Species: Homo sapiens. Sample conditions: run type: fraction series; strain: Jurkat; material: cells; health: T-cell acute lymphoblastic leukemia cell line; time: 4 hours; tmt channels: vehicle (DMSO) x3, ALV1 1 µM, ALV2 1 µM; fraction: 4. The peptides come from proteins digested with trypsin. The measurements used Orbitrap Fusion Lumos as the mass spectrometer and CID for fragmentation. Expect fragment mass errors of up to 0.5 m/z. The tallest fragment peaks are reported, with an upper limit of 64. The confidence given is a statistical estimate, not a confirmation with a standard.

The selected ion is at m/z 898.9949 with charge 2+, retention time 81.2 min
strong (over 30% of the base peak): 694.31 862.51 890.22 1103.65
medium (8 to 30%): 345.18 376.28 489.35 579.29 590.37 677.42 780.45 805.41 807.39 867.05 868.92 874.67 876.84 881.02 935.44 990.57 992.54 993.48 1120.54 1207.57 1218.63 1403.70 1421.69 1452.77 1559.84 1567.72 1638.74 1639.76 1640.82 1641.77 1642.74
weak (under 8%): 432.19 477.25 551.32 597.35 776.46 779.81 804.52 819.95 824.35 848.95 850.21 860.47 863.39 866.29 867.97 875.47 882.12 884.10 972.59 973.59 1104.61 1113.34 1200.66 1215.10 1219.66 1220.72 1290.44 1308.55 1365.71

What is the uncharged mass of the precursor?
The neutral mass is 1795.975 Da, from (m/z − 1.00728) × 2.

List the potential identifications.
(+229.16)-DSFDLQGQSTLK(+229.16) (0.99)

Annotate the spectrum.
376.28 is y1 | 489.35 is y2 | 590.37 is y3 | 677.42 is y4 | 805.41 is y5 | 862.51 is y6 | 990.57 is y7 | 1103.65 is y8 | 1218.63 is y9 | 1365.71 is y10 | 1452.77 is y11 | 345.18 is b1 | 432.19 is b2 | 579.29 is b3 | 694.31 is b4 | 807.39 is b5 | 935.44 is b6 | 992.54 is b7 | 1120.54 is b8 | 1207.57 is b9 | 1308.55 is b10 | 1421.69 is b11 | 972.59 is y7-H2O | 973.59 is y7-NH3 | 1200.66 is y9-H2O | 1403.70 is b11-H2O | 551.32 is a3 | 890.22 is parent-H2O²⁺ | 863.39 is y6 13C | 993.48 is b7 13C | 1104.61 is y8 13C | 1219.66 is y9 13C

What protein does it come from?
Synaptojanin-1 (SYNJ1, O43426), residues 1463 to 1474.